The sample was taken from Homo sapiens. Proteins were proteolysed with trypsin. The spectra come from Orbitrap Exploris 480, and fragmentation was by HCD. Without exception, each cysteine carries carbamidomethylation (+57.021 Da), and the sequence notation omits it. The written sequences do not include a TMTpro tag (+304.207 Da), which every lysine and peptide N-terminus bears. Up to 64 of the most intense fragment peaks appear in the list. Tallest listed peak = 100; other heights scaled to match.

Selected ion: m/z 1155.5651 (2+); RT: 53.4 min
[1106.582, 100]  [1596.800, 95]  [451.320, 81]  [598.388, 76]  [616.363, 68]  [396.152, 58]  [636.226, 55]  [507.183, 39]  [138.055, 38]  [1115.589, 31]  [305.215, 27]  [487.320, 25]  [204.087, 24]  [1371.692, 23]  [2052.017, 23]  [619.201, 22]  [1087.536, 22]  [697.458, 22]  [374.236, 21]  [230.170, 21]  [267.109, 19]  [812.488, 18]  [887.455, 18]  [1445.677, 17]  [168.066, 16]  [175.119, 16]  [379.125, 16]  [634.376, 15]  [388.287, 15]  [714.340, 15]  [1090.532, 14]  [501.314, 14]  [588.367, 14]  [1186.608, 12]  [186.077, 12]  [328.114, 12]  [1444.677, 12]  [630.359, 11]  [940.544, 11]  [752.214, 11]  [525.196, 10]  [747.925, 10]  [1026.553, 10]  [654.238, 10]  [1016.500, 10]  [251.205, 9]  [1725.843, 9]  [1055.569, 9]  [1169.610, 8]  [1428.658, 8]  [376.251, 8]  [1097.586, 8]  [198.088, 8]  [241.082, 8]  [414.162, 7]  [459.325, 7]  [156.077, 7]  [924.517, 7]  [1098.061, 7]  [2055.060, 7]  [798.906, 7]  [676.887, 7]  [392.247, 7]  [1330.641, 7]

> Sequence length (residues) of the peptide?
Length: 18 residues.

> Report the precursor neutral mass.
(m/z − 1.00728) × 2 = 2309.116 Da.

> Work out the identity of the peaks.
p-H3PO4++ 1106.582, y15 1596.800, b3-H3PO4 616.363, whole tag 305.215, b2-H3PO4 487.320, y13 1371.692, y10 1087.536, y8 887.455, y1 175.119, b3 714.340, y5 501.314, y11 1186.608, y6 630.359, b7-H3PO4 1026.553, y9 1016.500, y16 1725.843, y15++ 798.906

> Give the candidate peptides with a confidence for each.
S(ph)LEPQGQVAEQEEAAALR - 0.99

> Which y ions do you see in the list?
y1, y5, y6, y8, y9, y10, y11, y13, y15 and y16.

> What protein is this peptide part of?
Protein mono-ADP-ribosyltransferase PARP10 (PARP10, Q53GL7), residues 663 to 680.